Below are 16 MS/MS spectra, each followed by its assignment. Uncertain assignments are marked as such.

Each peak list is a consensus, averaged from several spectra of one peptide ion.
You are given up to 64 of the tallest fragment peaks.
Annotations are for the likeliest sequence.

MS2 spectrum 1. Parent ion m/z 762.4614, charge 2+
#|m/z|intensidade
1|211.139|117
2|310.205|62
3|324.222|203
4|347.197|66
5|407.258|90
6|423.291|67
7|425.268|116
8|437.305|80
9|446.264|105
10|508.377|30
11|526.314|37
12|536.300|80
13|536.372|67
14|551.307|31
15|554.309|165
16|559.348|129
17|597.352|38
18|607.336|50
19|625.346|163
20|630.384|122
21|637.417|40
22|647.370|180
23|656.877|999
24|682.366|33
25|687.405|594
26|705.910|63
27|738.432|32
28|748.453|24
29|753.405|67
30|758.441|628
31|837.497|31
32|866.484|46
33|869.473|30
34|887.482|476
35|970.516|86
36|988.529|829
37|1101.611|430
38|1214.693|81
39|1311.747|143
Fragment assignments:
- 347.197: y3 +TAR
- 446.264: y4 +V
- 559.348: y5 +I
- 630.384: y6 +A
- 687.405: y7 +G
- 758.441: y8 +A
- 887.482: y9 +E
- 988.529: y10 +T
- 1101.611: y11 +L
- 551.307: y11++
- 1214.693: y12 +L
- 1311.747: y13 +P
- 705.910: y14++ +V
- 310.205: b3 +LVP
- 423.291: b4 +L
- 536.372: b5 +L
- 637.417: b6 +T
- 837.497: b8 +EA
- 869.473: y9-H2O
- 970.516: y10-H2O
- 647.370: y13-H2O++
- 748.453: b7-H2O
- 508.377: a5
- 211.139: PL internal
- 324.222: PLL internal
- 425.268: PLLT internal
- 554.309: PLLTE internal
- 625.346: PLLTEA internal
Possible sequences:
1. LVPLLTEAGAIVTAR, confident
Monoisotopic mass: 1522.9083 Da | Cleavages seen: 12 of 14

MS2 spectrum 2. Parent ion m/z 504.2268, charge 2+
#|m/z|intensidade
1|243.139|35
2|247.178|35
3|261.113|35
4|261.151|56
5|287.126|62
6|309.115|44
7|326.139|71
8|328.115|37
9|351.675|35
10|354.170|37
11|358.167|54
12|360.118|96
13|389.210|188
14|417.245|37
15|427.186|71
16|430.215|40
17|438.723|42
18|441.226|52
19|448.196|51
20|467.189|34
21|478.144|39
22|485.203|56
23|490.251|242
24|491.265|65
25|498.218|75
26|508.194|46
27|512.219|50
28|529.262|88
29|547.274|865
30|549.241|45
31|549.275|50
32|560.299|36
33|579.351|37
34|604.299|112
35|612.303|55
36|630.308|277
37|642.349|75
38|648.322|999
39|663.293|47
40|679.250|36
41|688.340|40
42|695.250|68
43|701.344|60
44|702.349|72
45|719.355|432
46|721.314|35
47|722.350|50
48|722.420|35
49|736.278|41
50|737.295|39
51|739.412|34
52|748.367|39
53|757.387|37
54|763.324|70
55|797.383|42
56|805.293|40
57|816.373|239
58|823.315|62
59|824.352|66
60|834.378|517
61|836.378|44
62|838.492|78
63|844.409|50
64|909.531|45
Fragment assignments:
- 261.151: y3 +GGK
- 389.210: y5 +GA
- 490.251: y6 +T
- 547.274: y7 +G
- 648.322: y8 +T
- 719.355: y9 +A
- 834.378: y10 +D
- 360.118: b3 +[+42.0106]-MDA
- 243.139: y3-H2O
- 529.262: y7-H2O
- 630.308: y8-H2O
- 701.344: y9-H2O
- 351.675: y9-NH3++
- 816.373: y10-H2O
- 287.126: GTGA internal
Possible sequences:
1. [+42.0106]-MDATGTGAGGK, confident
Monoisotopic mass: 1006.4390 Da | Cleavages seen: 7 of 10

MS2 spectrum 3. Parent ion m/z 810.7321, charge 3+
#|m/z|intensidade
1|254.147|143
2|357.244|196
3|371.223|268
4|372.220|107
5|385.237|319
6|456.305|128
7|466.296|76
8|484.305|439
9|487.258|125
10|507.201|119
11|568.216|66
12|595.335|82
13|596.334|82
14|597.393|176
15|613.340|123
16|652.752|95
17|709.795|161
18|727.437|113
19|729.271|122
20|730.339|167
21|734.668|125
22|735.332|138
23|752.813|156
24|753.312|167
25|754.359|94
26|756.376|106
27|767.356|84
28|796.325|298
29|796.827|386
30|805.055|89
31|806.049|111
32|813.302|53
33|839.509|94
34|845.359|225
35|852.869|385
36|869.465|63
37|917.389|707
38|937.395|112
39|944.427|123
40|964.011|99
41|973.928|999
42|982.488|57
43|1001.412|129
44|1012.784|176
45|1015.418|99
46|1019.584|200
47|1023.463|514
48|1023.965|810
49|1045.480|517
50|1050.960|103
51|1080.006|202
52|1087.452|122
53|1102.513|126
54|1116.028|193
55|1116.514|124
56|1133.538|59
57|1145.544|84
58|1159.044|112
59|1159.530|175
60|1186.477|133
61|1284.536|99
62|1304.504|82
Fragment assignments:
- 1087.452: y10
- 1304.504: y12 +GC[+57.0215]
- 652.752: y12++
- 752.813: y14++ +SI
- 796.325: y15++ +S
- 852.869: y16++ +I
- 917.389: y17++ +E
- 973.928: y18++ +L
- 1023.463: y19++ +V
- 1080.006: y20++ +L
- 1159.044: y22++ +SA
- 385.237: b4
- 484.305: b5 +V
- 597.393: b6 +L
- 839.509: b8 +EI
- 254.147: b3-H2O
- 466.296: b5-H2O
- 1133.538: b22-H2O++
- 357.244: a4
- 456.305: a5
- 805.055: precursor-NH3+++
- 371.223: SALV internal
- 372.220: SALV internal isotope
- 753.312: y14++ isotope
- 796.827: y15++ isotope
- 1023.965: y19++ isotope
- 1159.530: y22++ isotope
Possible sequences:
1. LSALVLEISSIGC[+57.0215]EEGHEQSGSK, probable
Monoisotopic mass: 2429.1744 Da | Cleavages seen: 10 of 22

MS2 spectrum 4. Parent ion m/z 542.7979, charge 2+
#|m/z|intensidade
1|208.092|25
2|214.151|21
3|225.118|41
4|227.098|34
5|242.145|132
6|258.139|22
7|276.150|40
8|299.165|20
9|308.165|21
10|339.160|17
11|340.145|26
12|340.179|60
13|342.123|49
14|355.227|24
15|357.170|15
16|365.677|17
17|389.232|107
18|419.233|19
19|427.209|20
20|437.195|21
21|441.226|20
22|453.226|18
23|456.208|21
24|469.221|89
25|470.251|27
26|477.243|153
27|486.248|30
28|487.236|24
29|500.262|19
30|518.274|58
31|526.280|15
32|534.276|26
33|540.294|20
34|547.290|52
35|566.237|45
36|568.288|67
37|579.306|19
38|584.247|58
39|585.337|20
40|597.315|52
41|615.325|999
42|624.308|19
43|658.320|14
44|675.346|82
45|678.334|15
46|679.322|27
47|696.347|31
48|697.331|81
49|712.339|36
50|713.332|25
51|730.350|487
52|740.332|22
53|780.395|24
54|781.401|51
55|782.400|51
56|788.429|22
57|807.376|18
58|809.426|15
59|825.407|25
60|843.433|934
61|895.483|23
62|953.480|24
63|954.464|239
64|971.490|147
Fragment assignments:
- 276.150: y2 +EK
- 389.232: y3 +L
- 518.274: y4 +E
- 615.325: y5 +P
- 308.165: y5++
- 730.350: y6 +D
- 365.677: y6++
- 843.433: y7 +I
- 971.490: y8 +Q
- 486.248: y8++
- 242.145: b2 +LQ
- 355.227: b3 +I
- 470.251: b4 +D
- 696.347: b6 +PE
- 809.426: b7 +L
- 258.139: y2-H2O
- 500.262: y4-H2O
- 597.315: y5-H2O
- 299.165: y5-H2O++
- 712.339: y6-H2O
- 713.332: y6-NH3
- 357.170: y6-NH3++
- 953.480: y8-H2O
- 954.464: y8-NH3
- 477.243: y8-H2O++
- 225.118: b2-NH3
- 453.226: b4-NH3
- 678.334: b6-H2O
- 679.322: b6-NH3
- 214.151: a2
- 534.276: precursor-NH3++
- 227.098: PE internal
- 340.179: PEL internal
- 342.123: DPE internal
- 469.221: PELE internal
Possible sequences:
1. LQIDPELEK, confident
Monoisotopic mass: 1083.5812 Da | Cleavages seen: 7 of 8

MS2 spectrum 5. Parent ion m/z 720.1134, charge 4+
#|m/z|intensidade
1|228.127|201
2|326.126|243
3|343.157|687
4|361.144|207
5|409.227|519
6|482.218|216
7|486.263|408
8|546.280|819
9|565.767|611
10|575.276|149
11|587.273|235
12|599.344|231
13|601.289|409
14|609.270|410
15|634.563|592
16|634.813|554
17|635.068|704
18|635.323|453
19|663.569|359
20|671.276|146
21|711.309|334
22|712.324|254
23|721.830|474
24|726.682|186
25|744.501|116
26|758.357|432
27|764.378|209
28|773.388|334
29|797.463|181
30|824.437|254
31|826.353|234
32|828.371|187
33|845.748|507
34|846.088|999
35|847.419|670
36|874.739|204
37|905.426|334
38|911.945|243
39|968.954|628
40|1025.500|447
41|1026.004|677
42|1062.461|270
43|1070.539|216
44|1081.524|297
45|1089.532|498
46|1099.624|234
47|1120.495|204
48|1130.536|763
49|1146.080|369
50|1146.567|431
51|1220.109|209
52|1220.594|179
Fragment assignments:
- 409.227: y3 +PHR
- 546.280: y4 +H
- 758.357: y6 +PD
- 905.426: y7 +F
- 1130.536: y10 +PAG
- 565.767: y10++
- 773.388: y14++
- 968.954: y17++ +DEF
- 1025.500: y18++ +L
- 1089.532: y19++ +Q
- 726.682: y19+++
- 1146.080: y20++ +L
- 764.378: y20+++
- 845.748: y22+++ +PF
- 634.563: y22++++
- 228.127: b2 +NL
- 343.157: b3 +D
- 587.273: b5 +PF
- 326.126: b3-NH3
- 486.263: PFLQ internal
- 599.344: PFLQL internal
- 634.813: y22++++ isotope
- 635.068: y22++++ 2nd isotope
- 635.323: y22++++ 3rd isotope
- 846.088: y22+++ isotope
- 1026.004: y18++ isotope
- 1146.567: y20++ isotope
Possible sequences:
1. NLDPFLQLDEFTVSKPAGFPDHPHR, confident
Monoisotopic mass: 2876.4246 Da | Cleavages seen: 12 of 24

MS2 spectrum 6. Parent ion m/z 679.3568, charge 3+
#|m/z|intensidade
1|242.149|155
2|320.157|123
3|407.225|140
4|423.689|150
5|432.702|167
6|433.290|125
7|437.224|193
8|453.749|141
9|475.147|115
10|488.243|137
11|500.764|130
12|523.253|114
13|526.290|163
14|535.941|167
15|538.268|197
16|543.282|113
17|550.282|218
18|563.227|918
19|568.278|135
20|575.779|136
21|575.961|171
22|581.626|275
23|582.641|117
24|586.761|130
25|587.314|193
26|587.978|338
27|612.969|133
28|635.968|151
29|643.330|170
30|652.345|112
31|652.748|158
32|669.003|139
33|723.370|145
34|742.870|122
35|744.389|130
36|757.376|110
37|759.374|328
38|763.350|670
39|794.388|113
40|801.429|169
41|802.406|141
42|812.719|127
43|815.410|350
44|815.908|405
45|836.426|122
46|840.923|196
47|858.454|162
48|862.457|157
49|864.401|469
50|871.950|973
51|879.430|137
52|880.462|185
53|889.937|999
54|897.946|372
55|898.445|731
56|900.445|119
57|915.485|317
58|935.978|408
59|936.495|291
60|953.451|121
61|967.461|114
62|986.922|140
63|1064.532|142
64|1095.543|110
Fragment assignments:
- 407.225: y3 +LQF
- 900.445: y8
- 840.923: y16++
- 897.946: y17++ +N
- 242.149: b2 +LQ
- 526.290: b5 +NAV
- 815.410: b16++
- 871.950: b17++ +L
- 935.978: b18++ +Q
- 953.451: y18-NH3++
- 815.908: b16++ isotope
- 898.445: y17++ isotope
- 936.495: b18++ isotope
Possible sequences:
1. LQNAVTHGITTAGHDILQF, probable
Monoisotopic mass: 2035.0487 Da | Cleavages seen: 7 of 18

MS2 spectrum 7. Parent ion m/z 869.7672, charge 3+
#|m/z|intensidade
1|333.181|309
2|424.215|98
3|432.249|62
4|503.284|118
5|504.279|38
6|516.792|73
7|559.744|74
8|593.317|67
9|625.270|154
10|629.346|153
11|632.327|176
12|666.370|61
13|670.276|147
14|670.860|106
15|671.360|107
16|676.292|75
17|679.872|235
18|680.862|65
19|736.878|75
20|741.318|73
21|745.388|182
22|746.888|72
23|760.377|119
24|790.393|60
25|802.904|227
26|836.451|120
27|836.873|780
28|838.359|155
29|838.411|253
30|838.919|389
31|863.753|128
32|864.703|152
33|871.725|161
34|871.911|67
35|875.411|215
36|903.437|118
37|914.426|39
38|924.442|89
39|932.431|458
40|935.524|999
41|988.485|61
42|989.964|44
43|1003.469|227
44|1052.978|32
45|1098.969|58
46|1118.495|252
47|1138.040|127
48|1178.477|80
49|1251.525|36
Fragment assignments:
- 333.181: y3 +SAR
- 432.249: y4 +V
- 503.284: y5 +A
- 632.327: y6 +E
- 760.377: y7 +Q
- 875.411: y8 +D
- 932.431: y9 +G
- 1003.469: y10 +A
- 1118.495: y11 +D
- 559.744: y11++
- 625.270: y12++ +M
- 836.873: y17++
- 836.451: b7
- 935.524: b8 +V
- 516.792: b9++ +P
- 629.346: b12++ +PGA
- 679.872: b13++ +T
- 745.388: b14++ +M
- 802.904: b15++ +D
- 838.411: b16++ +A
- 924.442: b18++ +GD
- 1052.978: b20++ +QE
- 1138.040: b22++ +AV
- 914.426: y9-H2O
- 670.860: b13-H2O++
- 863.753: precursor-H2O+++
- 424.215: PPGAT internal
- 504.279: y5 isotope
- 671.360: b13-H2O++ isotope
- 838.919: b16++ isotope
Possible sequences:
1. LPLDHLFVPPGATMDAGDQEAVSAR, confident
Monoisotopic mass: 2606.2799 Da | Cleavages seen: 14 of 24

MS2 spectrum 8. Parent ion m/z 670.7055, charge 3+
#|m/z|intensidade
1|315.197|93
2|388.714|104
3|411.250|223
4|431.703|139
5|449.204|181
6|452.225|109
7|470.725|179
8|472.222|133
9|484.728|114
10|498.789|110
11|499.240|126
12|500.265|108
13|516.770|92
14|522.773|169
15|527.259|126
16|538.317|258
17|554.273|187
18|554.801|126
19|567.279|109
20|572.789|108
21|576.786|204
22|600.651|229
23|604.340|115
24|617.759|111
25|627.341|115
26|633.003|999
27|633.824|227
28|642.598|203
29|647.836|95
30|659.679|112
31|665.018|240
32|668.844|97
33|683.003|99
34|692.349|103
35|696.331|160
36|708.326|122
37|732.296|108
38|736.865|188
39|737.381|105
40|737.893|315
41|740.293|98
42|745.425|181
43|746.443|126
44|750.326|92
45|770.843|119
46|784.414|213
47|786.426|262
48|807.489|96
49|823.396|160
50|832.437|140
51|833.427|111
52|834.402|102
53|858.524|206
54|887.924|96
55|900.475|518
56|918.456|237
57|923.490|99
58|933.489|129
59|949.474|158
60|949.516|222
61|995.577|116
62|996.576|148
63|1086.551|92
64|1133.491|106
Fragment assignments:
- 858.524: y8
- 995.577: y9 +H
- 786.426: y14++
- 900.475: y16++ +DL
- 600.651: y16+++
- 633.003: y17+++ +P
- 538.317: b5
- 918.456: b8 +EHN
- 576.786: b10++ +PH
- 668.844: b12++ +IA
- 832.437: b15++ +VEV
- 923.490: b17-H2O++
- 665.018: precursor-NH3+++
- 554.273: PDLVE internal
Possible sequences:
1. LPDLVEHNPHIAVEVLSK, confident
Monoisotopic mass: 2009.0946 Da | Cleavages seen: 9 of 17

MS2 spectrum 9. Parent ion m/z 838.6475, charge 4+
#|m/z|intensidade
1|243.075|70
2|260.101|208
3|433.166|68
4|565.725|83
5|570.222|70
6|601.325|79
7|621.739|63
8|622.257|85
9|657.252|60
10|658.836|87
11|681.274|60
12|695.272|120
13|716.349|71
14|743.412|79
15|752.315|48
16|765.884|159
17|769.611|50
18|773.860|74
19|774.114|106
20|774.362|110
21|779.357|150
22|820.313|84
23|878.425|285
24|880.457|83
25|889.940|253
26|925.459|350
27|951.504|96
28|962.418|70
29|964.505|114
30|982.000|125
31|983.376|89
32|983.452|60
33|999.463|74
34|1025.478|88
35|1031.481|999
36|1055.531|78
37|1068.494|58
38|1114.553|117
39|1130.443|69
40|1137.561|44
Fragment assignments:
- 743.412: y6
- 951.504: y8 +AH
- 601.325: y10++ +HI
- 658.836: y11++ +D
- 716.349: y12++ +D
- 765.884: y13++ +V
- 889.940: y15++ +TF
- 925.459: y16++ +A
- 982.000: y17++ +I
- 1055.531: y18++ +F
- 773.860: y26++++
- 260.101: b2 +MQ
- 621.739: b10++
- 695.272: b11++ +F
- 243.075: b2-NH3
- 433.166: PGYD internal
- 570.222: PGYDH internal
- 657.252: PGYDHS internal
- 774.114: y26++++ isotope
- 774.362: y26++++ 2nd isotope
Possible sequences:
1. MQPGYDHSYYFIATFVDDHIAHHAQFLK, probable
Monoisotopic mass: 3350.5608 Da | Cleavages seen: 11 of 27

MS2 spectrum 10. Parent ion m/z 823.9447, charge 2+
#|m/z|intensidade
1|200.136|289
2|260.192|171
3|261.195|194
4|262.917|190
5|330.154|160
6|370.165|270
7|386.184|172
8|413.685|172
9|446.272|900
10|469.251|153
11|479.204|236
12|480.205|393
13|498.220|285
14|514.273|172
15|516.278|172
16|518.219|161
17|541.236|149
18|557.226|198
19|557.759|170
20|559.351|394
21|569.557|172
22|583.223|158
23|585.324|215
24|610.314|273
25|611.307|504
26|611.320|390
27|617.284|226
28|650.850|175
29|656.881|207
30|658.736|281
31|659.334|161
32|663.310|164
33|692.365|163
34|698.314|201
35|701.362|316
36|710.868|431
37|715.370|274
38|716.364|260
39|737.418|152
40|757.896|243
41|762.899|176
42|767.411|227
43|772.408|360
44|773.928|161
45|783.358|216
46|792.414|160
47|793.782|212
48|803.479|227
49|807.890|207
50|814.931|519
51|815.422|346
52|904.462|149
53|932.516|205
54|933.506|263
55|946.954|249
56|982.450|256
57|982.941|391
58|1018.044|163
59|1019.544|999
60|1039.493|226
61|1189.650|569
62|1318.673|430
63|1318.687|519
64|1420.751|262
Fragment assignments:
- 260.192: y2 +LK
- 446.272: y3 +W
- 559.351: y4 +L
- 803.479: y6 +ML
- 932.516: y7 +E
- 1019.544: y8 +S
- 1189.650: y10 +GL
- 1318.687: y11 +E
- 650.850: y11-H2O++
- 701.362: y12-H2O++
- 757.896: y13-H2O++
- 498.220: b5-NH3
- 610.314: b6-H2O
- 611.307: b6-NH3
- 698.314: b7-NH3
- 200.136: a2
- 814.931: precursor-H2O++
- 815.422: precursor-NH3++
Possible sequences:
1. NLTEGLSEMLLWLK, confident
Monoisotopic mass: 1645.8749 Da | Cleavages seen: 8 of 13

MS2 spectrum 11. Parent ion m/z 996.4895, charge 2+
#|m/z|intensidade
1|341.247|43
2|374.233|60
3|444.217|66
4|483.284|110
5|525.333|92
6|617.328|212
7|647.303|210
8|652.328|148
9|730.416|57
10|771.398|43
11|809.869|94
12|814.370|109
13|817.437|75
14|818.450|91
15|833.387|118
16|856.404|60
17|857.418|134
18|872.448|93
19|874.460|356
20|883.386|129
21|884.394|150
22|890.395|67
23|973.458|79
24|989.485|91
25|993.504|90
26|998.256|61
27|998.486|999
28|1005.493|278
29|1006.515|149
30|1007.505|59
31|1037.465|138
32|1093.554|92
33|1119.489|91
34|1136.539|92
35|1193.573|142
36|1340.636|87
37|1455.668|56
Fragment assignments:
- 617.328: y5
- 730.416: y6 +I
- 817.437: y7 +S
- 874.460: y8 +G
- 1005.493: y9 +M
- 1136.539: y10 +M
- 1193.573: y11 +G
- 1340.636: y12 +F
- 1455.668: y13 +D
- 809.869: y14++ +Y
- 883.386: y15++ +F
- 374.233: b3 +LIF
- 652.328: b5 +YD
- 856.404: b7 +FG
- 857.418: y8-NH3
- 1119.489: y10-NH3
Possible sequences:
1. LIFYDFGMMGSISQNIR, confident
Monoisotopic mass: 1990.9645 Da | Cleavages seen: 11 of 16

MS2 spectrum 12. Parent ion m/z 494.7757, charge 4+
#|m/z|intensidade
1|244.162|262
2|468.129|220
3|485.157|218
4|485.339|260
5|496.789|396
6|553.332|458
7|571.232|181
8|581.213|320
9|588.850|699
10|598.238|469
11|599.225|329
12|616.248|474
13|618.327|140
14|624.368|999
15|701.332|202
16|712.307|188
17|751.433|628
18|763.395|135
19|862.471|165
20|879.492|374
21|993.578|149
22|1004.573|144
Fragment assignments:
- 244.162: y2 +PK
- 485.339: y4 +LK
- 751.433: y6 +HE
- 879.492: y7 +Q
- 496.789: y8++ +L
- 553.332: y9++ +L
- 588.850: y10++ +A
- 624.368: y11++ +A
- 616.248: b6
- 862.471: y7-NH3
- 598.238: b6-H2O
- 599.225: b6-NH3
- 712.307: b7-NH3
Possible sequences:
1. LN[+0.9840]NN[+0.9840]GTLAALLQHELKPK, likely
2. LNN[+0.9840]N[+0.9840]GTLAALLQHELKPK, unlikely
3. LN[+0.9840]N[+0.9840]NGTLAALLQHELKPK, unlikely

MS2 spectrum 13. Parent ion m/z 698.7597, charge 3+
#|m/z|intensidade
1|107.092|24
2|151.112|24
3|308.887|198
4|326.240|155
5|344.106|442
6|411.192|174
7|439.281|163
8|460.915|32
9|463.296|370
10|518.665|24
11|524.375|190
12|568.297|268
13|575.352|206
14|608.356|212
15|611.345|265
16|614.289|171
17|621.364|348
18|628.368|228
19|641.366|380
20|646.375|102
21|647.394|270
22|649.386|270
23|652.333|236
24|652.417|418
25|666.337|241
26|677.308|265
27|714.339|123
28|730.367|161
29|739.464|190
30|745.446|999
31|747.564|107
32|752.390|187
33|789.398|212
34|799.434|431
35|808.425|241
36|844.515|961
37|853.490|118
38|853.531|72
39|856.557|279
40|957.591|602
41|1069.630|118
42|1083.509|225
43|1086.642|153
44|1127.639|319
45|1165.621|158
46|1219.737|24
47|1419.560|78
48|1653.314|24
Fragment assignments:
- 575.352: y5
- 646.375: y6 +A
- 745.446: y7 +V
- 844.515: y8 +V
- 957.591: y9 +L
- 621.364: y12++ +VGQ
- 326.240: b3 +LVL
- 524.375: b5 +VV
- 739.464: b8 +GGT
- 853.531: b10 +GG
- 628.368: y6-H2O
- 641.366: y13-NH3++
Possible sequences:
1. LVLVVGGTGGVGQLVVASLLSR, probable
Monoisotopic mass: 2093.2572 Da | Cleavages seen: 9 of 21

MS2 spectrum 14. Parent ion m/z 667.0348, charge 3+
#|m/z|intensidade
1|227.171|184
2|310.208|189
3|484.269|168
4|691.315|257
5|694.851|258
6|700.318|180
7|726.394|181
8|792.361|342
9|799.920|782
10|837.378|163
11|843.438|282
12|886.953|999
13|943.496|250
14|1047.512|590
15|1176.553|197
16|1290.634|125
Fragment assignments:
- 700.318: y5
- 837.378: y6 +H
- 1047.512: y8 +PL
- 1176.553: y9 +E
- 694.851: y11++ +VL
- 799.920: y13++ +PI
- 843.438: y14++ +S
- 886.953: y15++ +S
- 943.496: y16++ +L
- 227.171: b2 +LL
- 310.208: PIV internal
Possible sequences:
1. LLSSPIVLEPLHFQYDK, confident
Monoisotopic mass: 1998.0826 Da | Cleavages seen: 9 of 16

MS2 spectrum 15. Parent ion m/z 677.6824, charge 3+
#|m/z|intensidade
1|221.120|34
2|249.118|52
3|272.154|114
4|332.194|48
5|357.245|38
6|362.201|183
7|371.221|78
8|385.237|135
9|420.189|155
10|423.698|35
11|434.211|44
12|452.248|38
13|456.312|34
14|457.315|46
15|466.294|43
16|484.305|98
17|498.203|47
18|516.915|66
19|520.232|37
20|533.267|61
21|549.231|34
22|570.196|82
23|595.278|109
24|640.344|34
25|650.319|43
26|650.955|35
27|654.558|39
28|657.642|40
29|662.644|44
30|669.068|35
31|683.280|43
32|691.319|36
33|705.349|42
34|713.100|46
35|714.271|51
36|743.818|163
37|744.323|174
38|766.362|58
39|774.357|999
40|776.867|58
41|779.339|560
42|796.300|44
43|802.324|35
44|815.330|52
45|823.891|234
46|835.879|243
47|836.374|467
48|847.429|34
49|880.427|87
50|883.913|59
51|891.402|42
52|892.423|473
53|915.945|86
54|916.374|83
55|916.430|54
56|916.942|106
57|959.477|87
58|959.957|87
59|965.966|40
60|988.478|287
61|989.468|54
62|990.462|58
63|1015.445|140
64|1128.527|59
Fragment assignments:
- 498.203: y3 +C[+57.0215]YR
- 714.271: y5 +TD
- 815.330: y6 +T
- 916.374: y7 +T
- 1015.445: y8 +V
- 1128.527: y9 +I
- 774.357: y14++
- 823.891: y15++ +V
- 880.427: y16++ +L
- 915.945: y17++ +A
- 959.477: y18++ +S
- 272.154: b3 +LSA
- 385.237: b4 +L
- 484.305: b5 +V
- 452.248: b10++
- 847.429: b17++
- 466.294: b5-H2O
- 357.245: a4
- 456.312: a5
- 371.221: SALV internal
- 420.189: PAGGH internal
- 533.267: PAGGHI internal
Possible sequences:
1. LSALVPAGGHIVTTTDC[+57.0215]YR, confident
Monoisotopic mass: 2030.0255 Da | Cleavages seen: 12 of 18

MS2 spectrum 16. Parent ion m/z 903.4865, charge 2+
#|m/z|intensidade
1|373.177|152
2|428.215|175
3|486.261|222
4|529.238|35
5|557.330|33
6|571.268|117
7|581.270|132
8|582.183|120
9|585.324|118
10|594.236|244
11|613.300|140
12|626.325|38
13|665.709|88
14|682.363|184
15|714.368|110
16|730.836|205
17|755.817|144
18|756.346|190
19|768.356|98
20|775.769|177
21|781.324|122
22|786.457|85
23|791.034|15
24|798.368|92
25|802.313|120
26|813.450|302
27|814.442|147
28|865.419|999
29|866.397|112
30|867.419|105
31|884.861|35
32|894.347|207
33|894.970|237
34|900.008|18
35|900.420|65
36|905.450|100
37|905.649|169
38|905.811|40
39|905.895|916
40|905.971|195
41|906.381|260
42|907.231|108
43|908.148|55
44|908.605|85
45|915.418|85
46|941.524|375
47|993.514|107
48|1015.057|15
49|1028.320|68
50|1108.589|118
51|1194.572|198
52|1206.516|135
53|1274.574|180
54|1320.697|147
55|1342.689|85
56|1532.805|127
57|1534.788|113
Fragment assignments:
- 768.356: y6
- 865.419: y7 +P
- 993.514: y8 +K
- 1320.697: y11 +VDL
- 373.177: b4
- 486.261: b5 +L
- 585.324: b6 +V
- 813.450: b8 +DL
- 941.524: b9 +K
- 1532.805: b14
- 613.300: y5-H2O
- 682.363: b7-H2O
- 557.330: a6
- 894.970: precursor-NH3++
- 814.442: b8 isotope
Possible sequences:
1. PGAFLVDLKPHNQDVR, probable
Monoisotopic mass: 1804.9584 Da | Cleavages seen: 7 of 15

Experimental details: Sampled organism(s): Zea mays. Method used for fragmentation: CID.